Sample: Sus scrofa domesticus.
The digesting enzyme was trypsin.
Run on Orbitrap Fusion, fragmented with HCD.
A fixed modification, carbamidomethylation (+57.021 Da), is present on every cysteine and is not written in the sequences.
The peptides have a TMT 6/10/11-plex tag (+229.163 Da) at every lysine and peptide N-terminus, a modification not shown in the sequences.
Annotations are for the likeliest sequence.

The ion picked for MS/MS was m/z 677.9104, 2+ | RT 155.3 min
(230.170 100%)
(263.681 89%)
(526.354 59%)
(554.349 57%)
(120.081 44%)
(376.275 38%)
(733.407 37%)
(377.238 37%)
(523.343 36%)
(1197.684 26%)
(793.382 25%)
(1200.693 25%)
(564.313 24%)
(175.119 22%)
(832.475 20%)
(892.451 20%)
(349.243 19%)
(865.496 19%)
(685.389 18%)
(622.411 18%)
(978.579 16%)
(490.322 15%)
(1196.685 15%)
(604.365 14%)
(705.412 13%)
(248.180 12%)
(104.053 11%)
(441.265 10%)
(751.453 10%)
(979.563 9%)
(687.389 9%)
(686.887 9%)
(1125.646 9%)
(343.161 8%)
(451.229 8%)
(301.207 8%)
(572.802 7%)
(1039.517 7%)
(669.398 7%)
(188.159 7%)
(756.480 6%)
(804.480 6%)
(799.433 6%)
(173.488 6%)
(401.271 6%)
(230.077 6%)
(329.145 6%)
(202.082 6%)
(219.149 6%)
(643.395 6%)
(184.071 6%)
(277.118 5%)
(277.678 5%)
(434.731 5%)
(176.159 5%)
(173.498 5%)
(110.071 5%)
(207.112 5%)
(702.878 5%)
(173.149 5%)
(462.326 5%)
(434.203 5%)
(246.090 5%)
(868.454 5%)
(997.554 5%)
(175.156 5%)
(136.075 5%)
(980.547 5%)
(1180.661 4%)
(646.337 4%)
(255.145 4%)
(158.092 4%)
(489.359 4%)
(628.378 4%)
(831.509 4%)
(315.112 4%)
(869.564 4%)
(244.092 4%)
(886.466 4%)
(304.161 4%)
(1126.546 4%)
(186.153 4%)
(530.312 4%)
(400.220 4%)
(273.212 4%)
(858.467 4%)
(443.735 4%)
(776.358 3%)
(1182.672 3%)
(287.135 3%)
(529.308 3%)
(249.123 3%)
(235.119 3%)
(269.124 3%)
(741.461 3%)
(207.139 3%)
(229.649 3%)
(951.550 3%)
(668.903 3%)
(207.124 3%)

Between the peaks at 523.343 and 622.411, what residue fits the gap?
A difference of 99.068 is observed; it matches valine (V), residue mass 99.068.

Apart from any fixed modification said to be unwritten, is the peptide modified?
No modification to report.

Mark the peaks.
230.170 tag ion
120.081 immonium F
376.275 y1
733.407 b4
377.238 b1
523.343 y2
832.475 b5
349.243 a1
865.496 y5
622.411 y3
978.579 y6
490.322 b2
604.365 b3
705.412 a4
751.453 y4
343.161 internal NEV
669.398 p-NH3 2+
804.480 a5
462.326 a2
668.903 p-H2O 2+

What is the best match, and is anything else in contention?
FLNEVFK
Estimated probability: 0.99